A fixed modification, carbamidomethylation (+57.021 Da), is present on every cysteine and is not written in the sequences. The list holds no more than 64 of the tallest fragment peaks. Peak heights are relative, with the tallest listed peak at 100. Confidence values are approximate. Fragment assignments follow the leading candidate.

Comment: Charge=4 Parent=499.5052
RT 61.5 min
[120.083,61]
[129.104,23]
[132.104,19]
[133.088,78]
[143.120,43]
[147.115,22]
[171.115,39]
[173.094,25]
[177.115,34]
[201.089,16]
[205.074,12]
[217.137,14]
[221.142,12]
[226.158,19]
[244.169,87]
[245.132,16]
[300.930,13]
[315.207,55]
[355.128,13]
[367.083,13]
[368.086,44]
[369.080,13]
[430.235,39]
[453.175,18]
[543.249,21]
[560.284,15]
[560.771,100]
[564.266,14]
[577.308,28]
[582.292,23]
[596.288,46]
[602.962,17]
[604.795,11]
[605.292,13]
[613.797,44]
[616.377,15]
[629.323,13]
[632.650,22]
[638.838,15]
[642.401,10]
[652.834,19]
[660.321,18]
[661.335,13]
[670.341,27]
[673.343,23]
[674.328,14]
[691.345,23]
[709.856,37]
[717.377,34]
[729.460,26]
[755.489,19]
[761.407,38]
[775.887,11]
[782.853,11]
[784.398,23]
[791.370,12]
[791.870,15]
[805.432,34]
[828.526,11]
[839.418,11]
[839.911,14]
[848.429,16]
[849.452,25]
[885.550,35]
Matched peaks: y1+ 147.115, y2+ 244.169, y3+ 315.207, y4+ 430.235, y5+ 577.308, y6+ 691.345, y10++ 564.266, y11++ 613.797, y12++ 670.341, y14++ 784.398, y15++ 848.429, b2+ 171.115, b5+ 543.249, y1-H2O+ 129.104, y2-H2O+ 226.158, y5-NH3+ 560.284, y6-H2O+ 673.343, y6-NH3+ 674.328, y11-H2O++ 604.795, y12-H2O++ 661.335, y14-NH3++ 775.887, y15-H2O++ 839.418, y15-NH3++ 839.911, a2+ 143.120, imm F 120.083, y11-H2O++ iso1 605.292
Peptide call: VAEQDLIVVDALNFDAPK + a calcium ion in place of two protons (+37.947 Da) (site open), 90%
Protein match: Large ribosomal subunit protein uL4 (rplD, A0A2R7ZTU5) | Position in protein: 118-135

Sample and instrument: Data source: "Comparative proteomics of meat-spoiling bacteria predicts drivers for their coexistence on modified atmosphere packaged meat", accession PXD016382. Protein cleavage by trypsin. The mass spectrometer used was Q Exactive HF-X, with HCD as the fragmentation method.